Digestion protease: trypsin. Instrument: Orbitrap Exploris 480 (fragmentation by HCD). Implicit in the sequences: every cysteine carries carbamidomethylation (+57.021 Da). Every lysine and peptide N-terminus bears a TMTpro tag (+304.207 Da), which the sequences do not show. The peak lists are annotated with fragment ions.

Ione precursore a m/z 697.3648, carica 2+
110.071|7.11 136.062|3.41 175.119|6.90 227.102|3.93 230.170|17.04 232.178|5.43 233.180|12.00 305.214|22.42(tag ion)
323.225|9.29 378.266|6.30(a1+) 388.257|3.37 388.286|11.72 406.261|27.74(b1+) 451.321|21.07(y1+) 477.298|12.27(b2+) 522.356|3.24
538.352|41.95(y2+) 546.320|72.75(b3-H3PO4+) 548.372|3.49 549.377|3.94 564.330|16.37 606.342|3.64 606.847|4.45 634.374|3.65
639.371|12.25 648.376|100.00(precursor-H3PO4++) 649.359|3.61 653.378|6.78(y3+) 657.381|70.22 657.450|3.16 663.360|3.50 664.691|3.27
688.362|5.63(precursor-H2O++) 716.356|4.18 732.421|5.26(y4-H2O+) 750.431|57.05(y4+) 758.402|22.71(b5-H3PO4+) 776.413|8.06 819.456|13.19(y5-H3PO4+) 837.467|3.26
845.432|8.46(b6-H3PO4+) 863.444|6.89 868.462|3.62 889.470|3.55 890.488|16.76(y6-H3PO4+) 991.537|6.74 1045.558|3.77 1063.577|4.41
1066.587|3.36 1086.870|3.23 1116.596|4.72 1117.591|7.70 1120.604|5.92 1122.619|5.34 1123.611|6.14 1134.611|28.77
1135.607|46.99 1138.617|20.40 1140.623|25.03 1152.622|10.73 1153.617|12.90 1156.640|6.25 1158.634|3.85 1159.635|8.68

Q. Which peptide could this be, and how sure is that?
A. TAS[Phospho]PDSK
Confidence in the match: confident

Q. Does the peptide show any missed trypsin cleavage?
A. None present.

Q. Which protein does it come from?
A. PH and SEC7 domain-containing protein 3 (PSD3, Q9NYI0), residues 329 to 335.

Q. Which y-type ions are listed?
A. y1, y2, y3 and y4.

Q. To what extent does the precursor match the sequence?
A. +0.2 ppm, based on a calculated m/z of 697.3646.